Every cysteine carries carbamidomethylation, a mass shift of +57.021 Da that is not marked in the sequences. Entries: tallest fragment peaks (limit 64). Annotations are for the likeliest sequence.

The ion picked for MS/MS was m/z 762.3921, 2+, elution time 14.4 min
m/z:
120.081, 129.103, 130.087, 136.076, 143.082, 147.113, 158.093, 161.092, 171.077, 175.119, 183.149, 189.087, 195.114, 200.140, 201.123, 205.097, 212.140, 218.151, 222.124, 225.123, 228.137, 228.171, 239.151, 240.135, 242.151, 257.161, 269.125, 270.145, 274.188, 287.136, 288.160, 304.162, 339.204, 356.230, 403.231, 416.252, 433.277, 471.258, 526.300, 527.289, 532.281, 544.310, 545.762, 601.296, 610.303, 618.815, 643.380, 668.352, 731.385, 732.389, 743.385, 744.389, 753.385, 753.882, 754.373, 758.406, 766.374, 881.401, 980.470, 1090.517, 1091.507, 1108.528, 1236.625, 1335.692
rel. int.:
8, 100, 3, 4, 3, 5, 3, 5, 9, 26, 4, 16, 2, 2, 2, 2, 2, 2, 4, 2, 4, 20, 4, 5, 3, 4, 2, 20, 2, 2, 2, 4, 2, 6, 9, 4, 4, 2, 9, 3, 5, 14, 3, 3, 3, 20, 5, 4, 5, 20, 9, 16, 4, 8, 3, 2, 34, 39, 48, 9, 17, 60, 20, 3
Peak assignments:
y1	175.119
y2	304.162
y3	403.231
y6	766.374
y7	881.401
y8	980.470
y9	1108.528
y10	1236.625
y10 2+	618.815
y11	1335.692
y11 2+	668.352
b2	189.087
b4	416.252
b5	544.310
b6	643.380
b7	758.406
y1-NH3	158.093
y2-NH3	287.136
y5-H2O	601.296
y9-H2O	1090.517
y9-NH3	1091.507
y9-H2O 2+	545.762
y10-NH3 2+	610.303
b2-H2O	171.077
b3-H2O	270.145
b5-H2O	526.300
a2	161.092
p-H2O 2+	753.385
p-NH3 2+	753.882
int QV-CO	200.140
int TV	201.123
int QV	228.137
int VK	228.171
int KQ	257.161
int VKQ	356.230
int KQVD	471.258
imm(F)	120.081
Leading candidate: STVKQVDFSEVER [almost certain]
Modified residues: none | Calculated mass: 1522.7627 Da | Precursor mass error: +4.5 ppm | Protein's organism: Homo sapiens | Measured neutral mass: 1522.770 Da | Order not shown by the fragments: S1-T2, F8-E10

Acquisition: The material is from Homo sapiens. Recorded for this sample: strain: Panc-1; material: pancreatic ductal adenocarcinoma cells; treatment: pull-down with bait Flag-PAI-1; extract: anti-Flag immunoprecipitate. Enzyme: trypsin. Fragmentation was carried out by HCD, with Q Exactive Plus as the instrument.